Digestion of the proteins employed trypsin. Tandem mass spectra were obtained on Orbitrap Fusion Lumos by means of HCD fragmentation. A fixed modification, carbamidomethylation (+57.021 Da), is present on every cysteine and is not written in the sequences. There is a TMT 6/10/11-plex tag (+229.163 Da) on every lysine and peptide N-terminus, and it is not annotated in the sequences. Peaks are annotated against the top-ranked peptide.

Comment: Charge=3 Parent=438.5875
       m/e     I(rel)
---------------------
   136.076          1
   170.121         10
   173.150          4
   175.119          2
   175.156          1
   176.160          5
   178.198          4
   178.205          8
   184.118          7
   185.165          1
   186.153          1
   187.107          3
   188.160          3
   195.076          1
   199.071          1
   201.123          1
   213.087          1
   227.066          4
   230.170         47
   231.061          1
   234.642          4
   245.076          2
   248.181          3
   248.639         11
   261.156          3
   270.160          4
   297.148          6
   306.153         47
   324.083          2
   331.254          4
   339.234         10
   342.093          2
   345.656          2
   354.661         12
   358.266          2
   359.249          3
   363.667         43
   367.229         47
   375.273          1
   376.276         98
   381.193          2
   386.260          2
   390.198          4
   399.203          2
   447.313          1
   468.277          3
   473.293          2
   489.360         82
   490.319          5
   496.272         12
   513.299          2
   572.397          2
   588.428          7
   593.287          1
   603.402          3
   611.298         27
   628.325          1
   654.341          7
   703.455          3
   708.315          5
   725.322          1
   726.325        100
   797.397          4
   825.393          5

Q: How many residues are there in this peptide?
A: It has 7 residues.

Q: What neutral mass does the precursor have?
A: The m/z less the proton mass (1.00728), all multiplied by 3, is 1312.741 Da.

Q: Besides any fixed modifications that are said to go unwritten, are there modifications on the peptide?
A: No.

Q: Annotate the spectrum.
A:
mz,ion
376.28,y(1)
489.36,y(2)
588.43,y(3)
703.46,y(4)
367.23,b(1)
184.12,b(1)^2
496.27,b(2)
248.64,b(2)^2
611.30,b(3)
306.15,b(3)^2
726.33,b(4)
363.67,b(4)^2
825.39,b(5)
358.27,y(1)-H2O
359.25,y(1)-NH3
593.29,b(3)-H2O
297.15,b(3)-H2O^2
708.32,b(4)-H2O
354.66,b(4)-H2O^2
339.23,a(1)
468.28,a(2)
797.40,a(5)
227.07,ED-H2O internal
231.06,DD internal
245.08,ED internal
230.17,cleaved tag

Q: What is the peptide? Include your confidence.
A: HEDDVLK, probability 0.99

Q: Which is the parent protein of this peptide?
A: Cytochrome P450 CYP4F15 (Cyp4f15, Q99N18), residues 287 to 293.